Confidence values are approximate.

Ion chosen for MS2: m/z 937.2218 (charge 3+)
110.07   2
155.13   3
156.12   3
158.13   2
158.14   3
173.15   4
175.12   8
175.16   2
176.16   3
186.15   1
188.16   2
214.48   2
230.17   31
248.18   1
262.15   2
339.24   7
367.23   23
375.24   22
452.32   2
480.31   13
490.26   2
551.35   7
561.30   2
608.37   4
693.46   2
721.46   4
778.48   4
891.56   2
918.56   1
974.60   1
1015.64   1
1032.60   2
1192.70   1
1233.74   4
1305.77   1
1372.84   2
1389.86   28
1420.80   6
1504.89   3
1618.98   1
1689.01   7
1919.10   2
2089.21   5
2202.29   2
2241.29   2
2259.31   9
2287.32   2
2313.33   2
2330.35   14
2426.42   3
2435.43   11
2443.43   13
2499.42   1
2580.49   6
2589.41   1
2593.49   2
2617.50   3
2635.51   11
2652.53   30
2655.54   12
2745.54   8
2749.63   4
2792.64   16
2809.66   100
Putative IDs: {"[+229.1629]-HLAGLGLTEAIDK[+229.1629]NK[+229.1629]ADLSR": "very high, 99%"}
PTMs: a TMT 6/10/11-plex tag on the N-terminus, a TMT 6/10/11-plex tag on K13 and a TMT 6/10/11-plex tag on K15; Calculated monoisotopic mass: 2808.6430 Da; Precursor mass error: +0.2 ppm; Share of listed intensity explained: 73%; Bonds covered: 18 of 19; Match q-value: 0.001; Protein: Serpin H1 (SERPINH1, P50454); Residues: 320-339; Taxon: Homo sapiens; Neutral mass: 2808.644 Da; Order taken from the database: T8-E9
Peaks accounted for:
110.07 Imm-H
175.12 y1
230.17 cleaved tag
262.15 y2
339.24 a1
367.23 b1
375.24 y3
452.32 a2
480.31 b2
490.26 y4
551.35 b3
561.30 y5
608.37 b4
693.46 a5
721.46 b5
778.48 b6
891.56 b7
918.56 y6
974.60 b8-H2O
1032.60 y7
1192.70 b10
1305.77 b11
1372.84 y8-NH3
1389.86 y8
1420.80 b12
1504.89 y9
1689.01 y11
1919.10 y13
2089.21 y15
2202.29 y16
2241.29 y17-H2O
2259.31 y17
2313.33 y18-NH3
2330.35 y18
2426.42 y19-NH3
2435.43 b17
2443.43 y19
2809.66 prec

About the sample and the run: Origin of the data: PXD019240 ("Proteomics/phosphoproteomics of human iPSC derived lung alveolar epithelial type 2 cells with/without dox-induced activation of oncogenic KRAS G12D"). The sample derives from Homo sapiens. Conditions of this sample: strain: iPSC line with NKX2-1 GFP and SFTPC tdTomato reporters; material: iPSC-derived alveolar epithelial type 2 cells; genotype: doxycycline-inducible KRAS G12D in AAVS1; extract: whole proteome; tmt mix: doxycycline vs vehicle. enzyme=trypsin. MS/MS acquired on Q Exactive HF-X. Processing: isotope clusters collapsed and converted to charge 1; other peaks left as measured.